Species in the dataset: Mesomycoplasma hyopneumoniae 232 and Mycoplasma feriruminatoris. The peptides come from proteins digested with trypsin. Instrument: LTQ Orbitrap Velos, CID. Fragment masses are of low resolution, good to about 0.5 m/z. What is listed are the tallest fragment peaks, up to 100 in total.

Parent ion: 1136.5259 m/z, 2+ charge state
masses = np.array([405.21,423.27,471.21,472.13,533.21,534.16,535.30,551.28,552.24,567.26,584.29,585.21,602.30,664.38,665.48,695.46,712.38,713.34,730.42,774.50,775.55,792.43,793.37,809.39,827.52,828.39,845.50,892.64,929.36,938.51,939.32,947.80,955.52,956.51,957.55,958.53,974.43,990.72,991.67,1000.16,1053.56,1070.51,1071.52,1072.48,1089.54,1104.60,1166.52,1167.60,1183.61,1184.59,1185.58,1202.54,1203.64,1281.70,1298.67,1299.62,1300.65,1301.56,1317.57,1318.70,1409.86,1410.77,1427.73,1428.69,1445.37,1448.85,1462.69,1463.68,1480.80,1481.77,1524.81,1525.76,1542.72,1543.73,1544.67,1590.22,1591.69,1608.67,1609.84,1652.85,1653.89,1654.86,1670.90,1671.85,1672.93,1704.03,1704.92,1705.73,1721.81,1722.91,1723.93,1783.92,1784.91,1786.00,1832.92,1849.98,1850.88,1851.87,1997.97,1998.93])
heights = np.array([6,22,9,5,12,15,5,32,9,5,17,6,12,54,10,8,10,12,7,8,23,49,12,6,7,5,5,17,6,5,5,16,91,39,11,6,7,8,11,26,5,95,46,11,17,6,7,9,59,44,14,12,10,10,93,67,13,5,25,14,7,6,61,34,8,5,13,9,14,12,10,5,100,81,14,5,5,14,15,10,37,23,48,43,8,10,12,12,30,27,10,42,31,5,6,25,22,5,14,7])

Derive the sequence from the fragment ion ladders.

The precursor has m/z 1136.5259 and charge 2+, which gives a neutral mass of 2271.037 Da.

Reading the y ions from the C-terminus, with water plus a proton (19.018) as the start:
y? 423.27: +404.25 = residues left unassigned
y? 551.28: +128.01 = K/Q
y? 664.38: +113.10 = L/I
y? 792.43: +128.05 = K/Q
y? 955.52: +163.09 = Y
y? 1070.51: +114.99 = D
y? 1183.61: +113.10 = L/I
y? 1298.67: +115.06 = D
y? 1427.73: +129.06 = E
y? 1542.72: +114.99 = D
y? 1670.90: +128.18 = K/Q
y? 1783.92: +113.02 = L/I
Between the last y ion and the whole peptide (MH+): 488.12 = residues left unassigned

Series: b; read from: N-terminus; start: a proton (1.007):
b? 602.30: +601.29 = residues left unassigned
b? 730.42: +128.12 = K/Q
b? 845.50: +115.08 = D
b? 974.43: +128.93 = E
b? 1089.54: +115.11 = D
b? 1202.54: +113.00 = L/I
b? 1317.57: +115.03 = D
b? 1608.67: +291.10 = maybe C(+57.02) + M, or K/Q + Y; order not shown
b? 1721.81: +113.14 = L/I
b? 1849.98: +128.17 = K/Q
Gap between the last b ion and the whole peptide (MH+, less water): 404.05 = residues left unassigned

Partial sequence: [488.12 Da]L(K/Q)DEDLDY(K/Q)L(K/Q)[404.25 Da]. Any L could be I.

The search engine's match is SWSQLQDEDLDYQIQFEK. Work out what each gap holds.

SWSQ weighs 488.202, for the gap of 488.12.
FEK weighs 404.206, for the gap of 404.25.
Total: 2271.033 Da calculated, 2271.037 Da from the precursor.

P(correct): 99%
Fragment assignments: y(3)-H2O at 405.21 | y(3) at 423.27 | b(4)-H2O at 471.21 | y(4)-H2O at 533.21 | y(4) at 551.28 | y(4) isotope at 552.24 | b(5)-H2O at 584.29 | b(5) at 602.30 | y(5) at 664.38 | y(5) isotope at 665.48 | b(6)-H2O at 712.38 | b(6)-NH3 at 713.34 | b(6) at 730.42 | y(6)-H2O at 774.50 | y(6) at 792.43 | y(6) isotope at 793.37 | b(7) at 845.50 | y(14)^2+ at 892.64 | y(7)-NH3 at 938.51 | y(7) at 955.52 | y(7) isotope at 956.51 | b(8) at 974.43 | y(16)^2+ at 1000.16 | y(8)-NH3 at 1053.56 | y(8) at 1070.51 | y(8) isotope at 1071.52 | b(9) at 1089.54 | y(9)-NH3 at 1166.52 | y(9) at 1183.61 | y(9) isotope at 1184.59 | b(10) at 1202.54 | b(10) isotope at 1203.64 | y(10)-NH3 at 1281.70 | y(10) at 1298.67 | y(10) isotope at 1299.62 | b(11) at 1317.57 | b(11) isotope at 1318.70 | y(11) at 1427.73 | y(11) isotope at 1428.69 | b(12)-H2O at 1462.69 | b(12)-H2O isotope at 1463.68 | y(12) at 1542.72 | y(12) isotope at 1543.73 | b(13)-NH3 at 1591.69 | b(13) at 1608.67 | b(13) isotope at 1609.84 | y(13)-H2O at 1652.85 | y(13) at 1670.90 | y(13) isotope at 1671.85 | b(14) at 1721.81 | b(14) isotope at 1722.91 | y(14) at 1783.92 | y(14) isotope at 1784.91 | b(15)-NH3 at 1832.92 | b(15) at 1849.98 | b(15) isotope at 1850.88